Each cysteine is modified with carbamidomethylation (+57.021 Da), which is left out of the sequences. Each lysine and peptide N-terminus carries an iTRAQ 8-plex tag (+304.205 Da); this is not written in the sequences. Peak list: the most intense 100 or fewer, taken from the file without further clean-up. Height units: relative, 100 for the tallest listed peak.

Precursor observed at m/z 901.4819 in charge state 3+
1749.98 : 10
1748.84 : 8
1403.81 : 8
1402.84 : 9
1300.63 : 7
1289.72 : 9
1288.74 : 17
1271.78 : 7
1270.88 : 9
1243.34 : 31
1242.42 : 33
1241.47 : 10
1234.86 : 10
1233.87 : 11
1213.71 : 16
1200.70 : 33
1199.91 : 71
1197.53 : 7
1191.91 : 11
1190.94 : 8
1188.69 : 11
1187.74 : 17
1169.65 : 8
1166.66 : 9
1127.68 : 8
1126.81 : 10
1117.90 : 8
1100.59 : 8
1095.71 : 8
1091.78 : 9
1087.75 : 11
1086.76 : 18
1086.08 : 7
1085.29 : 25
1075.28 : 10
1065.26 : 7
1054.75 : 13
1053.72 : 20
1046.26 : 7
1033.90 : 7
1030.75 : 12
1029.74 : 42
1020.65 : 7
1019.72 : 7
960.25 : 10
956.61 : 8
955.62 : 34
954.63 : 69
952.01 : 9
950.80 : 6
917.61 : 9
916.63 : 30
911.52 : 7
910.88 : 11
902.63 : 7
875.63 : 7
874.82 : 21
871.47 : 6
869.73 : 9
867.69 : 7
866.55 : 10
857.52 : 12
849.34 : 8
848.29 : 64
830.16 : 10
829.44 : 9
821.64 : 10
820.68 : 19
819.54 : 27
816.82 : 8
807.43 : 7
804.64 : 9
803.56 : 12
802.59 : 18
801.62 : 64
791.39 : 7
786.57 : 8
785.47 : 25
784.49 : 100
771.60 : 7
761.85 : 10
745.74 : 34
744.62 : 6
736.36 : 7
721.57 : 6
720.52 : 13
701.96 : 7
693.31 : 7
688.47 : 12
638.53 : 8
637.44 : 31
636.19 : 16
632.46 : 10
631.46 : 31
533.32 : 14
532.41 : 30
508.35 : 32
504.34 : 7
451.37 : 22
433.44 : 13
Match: GAVVGIDLGTTNSCVAVM[Oxidation]EGK
Conf.: secure
Close rivals: none
Monoisotopic mass: 2701.4240 Da; Error: -0.1 ppm; Bond coverage: 18 of 20
Identified fragments:
y4+: 784.49
y6+: 954.63
b6+: 801.62
b8+: 1029.74
b13++: 745.74
y6+ M+1: 955.62
y2+: 508.35
b4+: 631.46
y3+: 637.44
b7+: 916.63
b3+: 532.41
y4+ M+1: 785.47
y1+: 451.37
y7+: 1053.72
b6+ M+1: 802.59
b9+: 1086.76
b10+: 1187.74
b11+: 1288.74
y8+: 1213.71
b11-H2O++: 636.19
b3+ M+1: 533.32
y7+ M+1: 1054.75
b2+ or y1-H2O+: 433.44
b8+ M+1: 1030.75
b5+: 688.47
b16++: 910.88
b9+ M+1: 1087.75
b10+ M+1: 1188.69
b15+ M+1: 1749.98
b20++ or y19-H2O++: 1126.81
b17++: 960.25
b4+ M+1: 632.46
b12+: 1402.84
b11+ M+1: 1289.72
b7+ M+1: 917.61
b12+ M+1: 1403.81
y3+ M+1: 638.53
b15+: 1748.84
b18++: 1033.90
b12++: 701.96
y9+: 1300.63
a3+: 504.34

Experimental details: Taxon: Rattus rattus. Sample details: material: INS-1E insulinoma cells; strain: INS-1E. Cleavage enzyme: trypsin. Measured on LTQ Orbitrap Velos (CID). Fragment masses are of low resolution, good to about 0.5 m/z.